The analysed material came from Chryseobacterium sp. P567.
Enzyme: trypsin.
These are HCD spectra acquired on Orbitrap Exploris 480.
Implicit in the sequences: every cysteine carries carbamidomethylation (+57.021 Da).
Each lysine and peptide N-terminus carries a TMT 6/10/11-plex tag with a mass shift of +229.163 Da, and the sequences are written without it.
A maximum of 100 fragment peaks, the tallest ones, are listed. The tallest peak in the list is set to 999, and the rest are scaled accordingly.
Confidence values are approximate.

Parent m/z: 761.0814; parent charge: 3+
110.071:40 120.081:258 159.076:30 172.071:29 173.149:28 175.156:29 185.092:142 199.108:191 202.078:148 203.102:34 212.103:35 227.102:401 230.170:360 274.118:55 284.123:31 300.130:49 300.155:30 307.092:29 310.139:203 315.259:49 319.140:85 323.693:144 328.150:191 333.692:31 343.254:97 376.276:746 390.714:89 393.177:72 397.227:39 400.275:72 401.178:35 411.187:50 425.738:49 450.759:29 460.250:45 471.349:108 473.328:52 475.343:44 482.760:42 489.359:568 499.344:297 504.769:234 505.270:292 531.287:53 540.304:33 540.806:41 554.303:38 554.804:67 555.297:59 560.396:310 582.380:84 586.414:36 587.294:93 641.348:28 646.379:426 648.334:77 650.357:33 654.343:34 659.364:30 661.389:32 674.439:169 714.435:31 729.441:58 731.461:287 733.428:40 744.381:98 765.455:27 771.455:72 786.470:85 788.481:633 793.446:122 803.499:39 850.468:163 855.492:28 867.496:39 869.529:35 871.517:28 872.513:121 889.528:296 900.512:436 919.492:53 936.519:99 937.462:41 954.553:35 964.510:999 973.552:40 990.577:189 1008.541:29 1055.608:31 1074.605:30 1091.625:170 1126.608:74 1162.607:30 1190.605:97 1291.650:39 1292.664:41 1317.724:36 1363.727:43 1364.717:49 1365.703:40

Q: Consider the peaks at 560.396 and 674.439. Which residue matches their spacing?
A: Here the gap is 114.043, a match for asparagine (N) with its residue mass of 114.043.

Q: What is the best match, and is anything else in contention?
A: IGVM[+15.9949]FGNPETTTGGNALK
Confidence: 99%

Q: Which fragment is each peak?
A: {"120.08": "imm(F)", "159.08": "internal-TG", "172.07": "internal-GN", "185.09": "internal-TT-H2O", "199.11": "internal-PE-CO", "203.10": "internal-TT", "212.10": "internal-NP", "227.10": "internal-PE", "230.17": "intact tag", "300.13": "internal-GGNA", "310.14": "internal-PET-H2O", "315.26": "a1", "319.14": "internal-FGN", "328.15": "internal-PET", "343.25": "b1", "376.28": "y1", "400.28": "b2", "471.35": "a3", "489.36": "y2", "499.34": "b3", "560.40": "y3", "582.38": "b4-CH4SO", "646.38": "b4", "650.36": "y11-H2O 2+", "659.36": "y11 2+", "674.44": "y4", "714.44": "y5-NH3", "731.46": "y5", "765.46": "a5", "771.46": "y6-NH3", "786.47": "b6-CH4SO", "788.48": "y6", "793.45": "b5", "850.47": "b6", "871.52": "y7-H2O", "889.53": "y7", "900.51": "b7-CH4SO", "936.52": "a7", "964.51": "b7", "973.55": "y8-NH3", "990.58": "y8", "1074.61": "y9-NH3", "1091.63": "y9", "1126.61": "b9-CH4SO", "1162.61": "a9", "1190.61": "b9", "1291.65": "b10", "1292.66": "b10 isotope", "1317.72": "y11"}

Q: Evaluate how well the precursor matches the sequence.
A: Calc. m/z 761.0803, error +1.5 ppm.

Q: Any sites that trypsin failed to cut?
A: Zero missed sites.

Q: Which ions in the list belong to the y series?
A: y1, y2, y3, y4, y5, y6, y7, y8, y9 and y11.